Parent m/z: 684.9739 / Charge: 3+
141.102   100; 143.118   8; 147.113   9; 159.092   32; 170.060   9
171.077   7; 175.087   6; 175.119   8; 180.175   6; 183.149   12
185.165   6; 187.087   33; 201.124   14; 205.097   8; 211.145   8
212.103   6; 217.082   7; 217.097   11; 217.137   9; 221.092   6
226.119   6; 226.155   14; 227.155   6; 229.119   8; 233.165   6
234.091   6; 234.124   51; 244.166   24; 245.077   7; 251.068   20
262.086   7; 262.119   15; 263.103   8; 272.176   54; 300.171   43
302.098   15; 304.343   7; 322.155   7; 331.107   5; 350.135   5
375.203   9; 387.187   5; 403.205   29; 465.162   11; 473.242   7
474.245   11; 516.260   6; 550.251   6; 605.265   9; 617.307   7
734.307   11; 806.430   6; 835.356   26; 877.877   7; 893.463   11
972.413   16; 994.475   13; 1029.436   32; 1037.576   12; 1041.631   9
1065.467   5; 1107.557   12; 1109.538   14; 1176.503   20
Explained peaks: immonium W (159.092) | y1 (175.119) | a2 (272.176) | b2 (300.171) | internal GED (302.098) | internal YGE (350.135) | y4 (403.205) | internal YGED (465.162) | y6 (605.265) | y7 (734.307) | y8 (835.356) | y9 (972.413) | y10 (1029.436) | y11 (1176.503)
Match: LWYGEDLFGHTESDNGGR, very high, 99%
Modified residues: none | Precursor error: +1.2 ppm | Share of listed intensity explained: 34% | Bond coverage: 9 of 17 | Order not fixed by the main ion series: L1-W2, Y3-L7, S13-D14, N15-G17

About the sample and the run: The protein sample was treated with trypsin for digestion. The instrument was Q Exactive.